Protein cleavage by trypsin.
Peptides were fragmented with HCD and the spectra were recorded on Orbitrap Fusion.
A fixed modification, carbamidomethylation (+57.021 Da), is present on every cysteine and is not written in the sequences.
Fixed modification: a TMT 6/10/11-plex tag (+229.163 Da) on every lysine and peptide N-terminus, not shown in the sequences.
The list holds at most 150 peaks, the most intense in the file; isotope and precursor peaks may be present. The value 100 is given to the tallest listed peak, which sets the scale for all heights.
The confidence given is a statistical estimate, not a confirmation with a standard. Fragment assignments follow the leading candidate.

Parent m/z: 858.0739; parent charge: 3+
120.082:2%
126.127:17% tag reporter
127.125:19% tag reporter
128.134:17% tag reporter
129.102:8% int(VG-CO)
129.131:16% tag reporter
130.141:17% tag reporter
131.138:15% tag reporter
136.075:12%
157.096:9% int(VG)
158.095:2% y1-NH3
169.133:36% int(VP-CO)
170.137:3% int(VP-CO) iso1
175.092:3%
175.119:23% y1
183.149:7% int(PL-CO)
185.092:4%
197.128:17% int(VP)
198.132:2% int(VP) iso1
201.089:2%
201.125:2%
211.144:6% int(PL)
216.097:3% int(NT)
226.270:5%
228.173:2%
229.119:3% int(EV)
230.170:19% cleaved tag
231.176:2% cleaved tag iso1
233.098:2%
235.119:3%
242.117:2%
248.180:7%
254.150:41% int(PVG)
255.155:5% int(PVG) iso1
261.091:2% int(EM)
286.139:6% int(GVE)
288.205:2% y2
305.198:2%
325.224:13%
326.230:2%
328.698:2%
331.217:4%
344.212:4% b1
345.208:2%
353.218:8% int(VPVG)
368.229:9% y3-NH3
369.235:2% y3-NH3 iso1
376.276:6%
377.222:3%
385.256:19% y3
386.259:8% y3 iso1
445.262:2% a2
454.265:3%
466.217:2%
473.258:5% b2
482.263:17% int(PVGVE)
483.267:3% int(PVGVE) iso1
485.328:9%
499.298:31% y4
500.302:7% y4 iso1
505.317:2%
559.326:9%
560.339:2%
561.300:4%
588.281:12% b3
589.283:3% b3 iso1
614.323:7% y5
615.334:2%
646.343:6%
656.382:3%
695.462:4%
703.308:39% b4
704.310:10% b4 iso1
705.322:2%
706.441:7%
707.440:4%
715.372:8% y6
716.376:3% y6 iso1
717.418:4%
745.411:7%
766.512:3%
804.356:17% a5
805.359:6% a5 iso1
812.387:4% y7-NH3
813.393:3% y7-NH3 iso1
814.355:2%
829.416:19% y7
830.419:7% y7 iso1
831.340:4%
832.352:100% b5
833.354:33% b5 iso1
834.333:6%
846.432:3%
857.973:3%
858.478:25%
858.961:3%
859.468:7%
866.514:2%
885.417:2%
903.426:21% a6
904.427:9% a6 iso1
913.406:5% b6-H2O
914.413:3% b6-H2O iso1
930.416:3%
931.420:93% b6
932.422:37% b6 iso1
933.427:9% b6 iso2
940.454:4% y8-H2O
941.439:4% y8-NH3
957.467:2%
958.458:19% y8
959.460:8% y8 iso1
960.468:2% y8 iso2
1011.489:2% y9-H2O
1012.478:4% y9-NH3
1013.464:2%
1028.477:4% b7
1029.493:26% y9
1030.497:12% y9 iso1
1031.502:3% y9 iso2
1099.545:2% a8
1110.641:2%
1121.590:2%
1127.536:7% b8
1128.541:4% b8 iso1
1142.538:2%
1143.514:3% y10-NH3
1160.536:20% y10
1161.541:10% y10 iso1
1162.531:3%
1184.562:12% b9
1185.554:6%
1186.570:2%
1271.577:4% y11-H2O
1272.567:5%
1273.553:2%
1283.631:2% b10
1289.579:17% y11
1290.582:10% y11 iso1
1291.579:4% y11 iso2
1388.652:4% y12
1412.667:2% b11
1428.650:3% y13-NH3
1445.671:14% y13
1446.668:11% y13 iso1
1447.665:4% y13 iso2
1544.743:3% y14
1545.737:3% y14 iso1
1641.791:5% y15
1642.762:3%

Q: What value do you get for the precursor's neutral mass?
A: 2571.200 Da = 3 × (m/z − 1.00728).

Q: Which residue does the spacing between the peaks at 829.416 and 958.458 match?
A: The gap equals 129.042 and corresponds to glutamate (E), which has a residue mass of 129.043.

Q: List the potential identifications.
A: NEDDEVPVGVEMAENTDNPLR
How sure: 99%